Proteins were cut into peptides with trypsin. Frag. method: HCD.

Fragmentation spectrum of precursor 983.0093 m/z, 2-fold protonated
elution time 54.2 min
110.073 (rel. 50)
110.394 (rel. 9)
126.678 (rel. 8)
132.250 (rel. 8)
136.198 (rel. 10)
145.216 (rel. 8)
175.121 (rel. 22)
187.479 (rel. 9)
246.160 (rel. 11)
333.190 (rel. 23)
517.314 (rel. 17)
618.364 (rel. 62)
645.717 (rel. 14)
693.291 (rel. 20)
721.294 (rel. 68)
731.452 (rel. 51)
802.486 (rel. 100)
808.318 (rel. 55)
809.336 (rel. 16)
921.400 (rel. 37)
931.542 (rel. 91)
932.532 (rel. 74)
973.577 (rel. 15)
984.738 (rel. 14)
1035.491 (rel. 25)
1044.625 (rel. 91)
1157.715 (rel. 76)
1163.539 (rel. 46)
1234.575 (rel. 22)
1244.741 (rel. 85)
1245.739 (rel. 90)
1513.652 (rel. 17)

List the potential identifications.
[Gln->pyro-Glu]-QLDEDHSLLEALTLASAR
Probability: 0.99

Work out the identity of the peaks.
y1+ at 175.121; y2+ at 246.160; y3+ at 333.190; y5+ at 517.314; y6+ at 618.364; y7+ at 731.452; y8+ at 802.486; y9+ at 931.542; y10+ at 1044.625; y11+ at 1157.715; y12+ at 1244.741; b6+ at 721.294; b7+ at 808.318; b8+ at 921.400; b10+ at 1163.539; b11+ at 1234.575; a6+ at 693.291; immonium H at 110.073; y12+ iso1 at 1245.739

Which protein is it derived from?
ATP-sensitive inward rectifier potassium channel 11 (KCNJ11, Q14654), residues 348 to 365.

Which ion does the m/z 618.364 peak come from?
The peak at m/z 618.364 is y6+: the last 6 residues (TLASAR), charge 1+.

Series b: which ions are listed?
b6, b7, b8, b10 and b11.